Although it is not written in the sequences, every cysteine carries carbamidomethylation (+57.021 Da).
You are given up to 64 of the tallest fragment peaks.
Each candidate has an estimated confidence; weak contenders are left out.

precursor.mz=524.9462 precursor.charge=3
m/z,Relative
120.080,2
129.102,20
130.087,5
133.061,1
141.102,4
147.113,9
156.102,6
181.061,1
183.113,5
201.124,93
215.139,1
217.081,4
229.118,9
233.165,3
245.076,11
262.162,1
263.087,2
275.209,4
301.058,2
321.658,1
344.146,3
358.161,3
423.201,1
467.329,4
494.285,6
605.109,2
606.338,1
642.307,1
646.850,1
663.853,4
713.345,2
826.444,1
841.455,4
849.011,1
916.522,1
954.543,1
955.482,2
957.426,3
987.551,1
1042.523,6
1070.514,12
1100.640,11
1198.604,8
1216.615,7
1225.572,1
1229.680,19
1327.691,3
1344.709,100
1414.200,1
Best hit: DIDELAERENLKK - near certain
Modifications: none | Formula: C66H113N19O25 | Precursor error: +0.8 ppm | Matched intensity: 77% | Bonds covered: 7 of 12 | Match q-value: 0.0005 | Protein: Glideosome-associated protein 45 (GAP45, Q8I5I8) | Protein positions: 17-29 | Organism: Plasmodium falciparum
Fragment annotation: {"129.102": "y1-H2O", "130.087": "y1-NH3", "147.113": "y1", "201.124": "a2", "217.081": "int(DE-CO)", "229.118": "b2", "245.076": "int(DE)", "275.209": "y2", "344.146": "b3", "358.161": "int(IDE)", "494.285": "y8^2", "606.338": "y10-H2O^2", "663.853": "y11-H2O^2", "916.522": "y7", "987.551": "y8", "1100.640": "y9", "1229.680": "y10", "1327.691": "y11-NH3", "1344.709": "y11"}

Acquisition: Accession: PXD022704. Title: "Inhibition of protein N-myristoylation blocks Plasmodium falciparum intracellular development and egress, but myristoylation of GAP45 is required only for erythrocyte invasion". The sample was prepared from Plasmodium falciparum 3D7. Conditions of this sample: strain: 3D7; material: schizont-stage parasites (saponin-lysed infected erythrocytes); treatment: vehicle (DMSO); time: 11 hours labelling, 34 to 45 hours post-invasion; medium: RPMI 1640 with Albumax II; extract: YnMyr-labelled proteins, neutravidin enriched. Digestion: trypsin. Mass spectrometer: Q Exactive.